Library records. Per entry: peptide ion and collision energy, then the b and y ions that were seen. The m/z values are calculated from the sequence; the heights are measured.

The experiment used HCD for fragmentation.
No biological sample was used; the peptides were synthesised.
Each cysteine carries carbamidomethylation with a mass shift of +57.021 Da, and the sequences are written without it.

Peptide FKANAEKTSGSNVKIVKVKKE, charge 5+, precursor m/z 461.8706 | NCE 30
148.060; 71% <y1>
252.163; 33% <y4++>
276.155; 75% <y2>
316.211; 17% <y5++>
324.559; 4% <y8+++>
347.208; 17% <b3>
357.581; 12% <y9+++>
365.745; 17% <y6++>
395.216; 4% <b7++>
395.596; 4% <y10+++>
404.250; 71% <y3>
422.287; 58% <y7++>
424.606; 12% <y11+++>
443.614; 29% <y12+++>
445.740; 8% <b8++>
461.251; 17% <b4>
472.624; 75% <y13+++>
486.334; 92% <y8++>
489.256; 8% <b9++>
503.319; 67% <y4>
506.307; 67% <y14+++>
517.767; 12% <b10++>
532.288; 38% <b5>
535.868; 21% <y9++>
549.005; 50% <y15+++>
561.283; 12% <b11++>
592.019; 17% <y16+++>
592.890; 29% <y10++>
615.698; 92% <y17+++>
618.304; 29% <b12++>
631.414; 54% <y5>
636.406; 25% <y11++>
653.713; 62% <y18+++>
661.330; 29% <b6>
664.917; 100% <y12++>
677.392; 29% <y19+++>
708.433; 83% <y13++>
730.482; 42% <y6>
758.956; 58% <y14++>
789.425; 12% <b7>
823.004; 8% <y15++>
843.566; 33% <y7>
971.661; 12% <y8>

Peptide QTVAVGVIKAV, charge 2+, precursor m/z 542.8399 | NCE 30
118.086; 26% <y1>
189.123; 20% <y2>
230.114; 36% <b2>
317.218; 64% <y3>
329.182; 12% <b3>
343.234; 3% <y7++>
378.753; 1% <y8++>
400.219; 15% <b4>
430.302; 31% <y4>
484.300; 8% <b10++>
529.371; 7% <y5>
556.309; 4% <b6>
586.392; 100% <y6>
655.377; 6% <b7>
685.461; 35% <y7>
756.498; 43% <y8>
768.461; 6% <b8>
855.566; 35% <y9>
956.614; 6% <y10>
967.594; 15% <b10>

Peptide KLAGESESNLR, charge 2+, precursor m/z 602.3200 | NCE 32
175.119; 7% <y1>
242.186; 7% <b2>
288.203; 2% <y2>
313.223; 4% <b3>
402.246; 1% <y3>
489.278; 8% <y4>
586.320; 2% <b6>
618.321; 5% <y5>
705.353; 20% <y6>
834.395; 8% <y7>
891.417; 37% <y8>
916.437; 2% <b9>
962.454; 100% <y9>
1075.538; 39% <y10>

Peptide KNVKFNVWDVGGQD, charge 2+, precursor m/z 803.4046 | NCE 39
134.045; 75% <y1>
243.145; 46% <b2>
262.103; 43% <y2>
319.125; 21% <y3>
342.214; 100% <b3>
376.146; 29% <y4>
415.748; 7% <b7++>
470.309; 54% <b4>
475.215; 21% <y5>
508.787; 7% <b8++>
566.301; 36% <b9++>
617.377; 18% <b5>
731.420; 29% <b6>
830.488; 46% <b7>
1016.568; 7% <b8>
1131.595; 25% <b9>

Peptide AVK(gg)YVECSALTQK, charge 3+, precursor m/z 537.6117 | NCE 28
147.113; 15% <y1>
171.113; 36% <b2>
275.171; 22% <y2>
280.674; 5% <y5++>
376.219; 46% <y3>
402.716; 15% <b6++>
404.205; 26% <y7++>
413.251; 15% <b3>
489.303; 49% <y4>
518.261; 9% <y9++>
560.340; 54% <y5>
576.314; 27% <b4>
599.792; 7% <y10++>
647.372; 100% <y6>
675.382; 34% <b5>
720.861; 98% <y11++>
770.395; 7% <y12++>
804.425; 28% <b6>
807.403; 76% <y7>
936.445; 46% <y8>
1035.514; 23% <y9>
1122.525; 6% <b9>
1198.577; 6% <y10>

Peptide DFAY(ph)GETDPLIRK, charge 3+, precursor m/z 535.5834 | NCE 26
147.113; 6% <y1>
263.103; 19% <b2>
303.214; 4% <y2>
313.721; 31% <y5++>
334.140; 4% <b3>
371.235; 1% <y6++>
416.298; 3% <y3>
421.758; 3% <y7++>
486.280; 1% <y8++>
514.790; 14% <y9++>
529.382; 3% <y4>
577.169; 4% <b4>
626.435; 29% <y5>
636.305; 31% <y10++>
671.824; 100% <y11++>
741.462; 3% <y6>
745.358; 13% <y12++>
763.233; 1% <b6>
842.509; 3% <y7>
864.281; 1% <b7>
979.308; 1% <b8>
1028.573; 1% <y9>

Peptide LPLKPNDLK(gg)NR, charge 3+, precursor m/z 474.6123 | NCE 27
211.144; 7% <b2>
289.162; 4% <y2>
322.696; 1% <y4++>
389.727; 3% <b7++>
485.757; 13% <y7++>
531.300; 11% <y3>
549.804; 20% <y8++>
606.346; 28% <y9++>
644.384; 4% <y4>
654.873; 100% <y10++>
759.411; 1% <y5>
778.446; 3% <b7>
970.506; 30% <y7>

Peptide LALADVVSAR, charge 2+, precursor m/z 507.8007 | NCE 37
175.119; 20% <y1>
185.128; 81% <b2>
246.156; 4% <y2>
298.213; 13% <b3>
333.188; 15% <y3>
369.250; 1% <b4>
432.257; 34% <y4>
484.277; 1% <b5>
531.325; 71% <y5>
646.352; 83% <y6>
717.389; 100% <y7>
830.473; 66% <y8>
901.510; 31% <y9>

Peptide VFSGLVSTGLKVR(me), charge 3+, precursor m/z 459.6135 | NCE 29
189.135; 9% <y1>
247.144; 23% <b2>
288.203; 3% <y2>
334.176; 2% <b3>
344.229; 6% <y6++>
387.745; 25% <y7++>
416.298; 8% <y3>
437.279; 36% <y8++>
493.821; 13% <y9++>
522.332; 24% <y10++>
529.382; 5% <y4>
565.848; 97% <y11++>
586.404; 25% <y5>
639.382; 28% <y12++>
687.451; 28% <y6>
774.483; 100% <y7>
873.552; 40% <y8>
1043.657; 3% <y10>

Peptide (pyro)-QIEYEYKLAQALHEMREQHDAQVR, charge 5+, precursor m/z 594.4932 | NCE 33
175.119; 17% <y1>
225.123; 33% <b2>
274.187; 4% <y2>
354.166; 20% <b3>
402.246; 4% <y3>
423.875; 3% <y10+++>
473.283; 41% <y4>
512.576; 57% <y12+++>
517.229; 4% <b4>
550.271; 17% <y13+++>
569.789; 3% <y9++>
573.950; 20% <y14+++>
588.310; 17% <y5>
610.963; 53% <b15+++>
616.636; 16% <y15+++>
635.309; 40% <y10++>
640.315; 58% <y16+++>
646.272; 6% <b5>
678.010; 66% <y17+++>
699.831; 69% <y11++>
720.708; 39% <y18+++>
725.369; 6% <y6>
768.360; 100% <y12++>
775.062; 31% <y19+++>
818.077; 10% <y20+++>
824.902; 26% <y13++>
860.421; 35% <y14++>
915.940; 6% <b15++>
924.450; 22% <y15++>
959.969; 26% <y16++>
982.470; 4% <y8>
1016.511; 17% <y17++>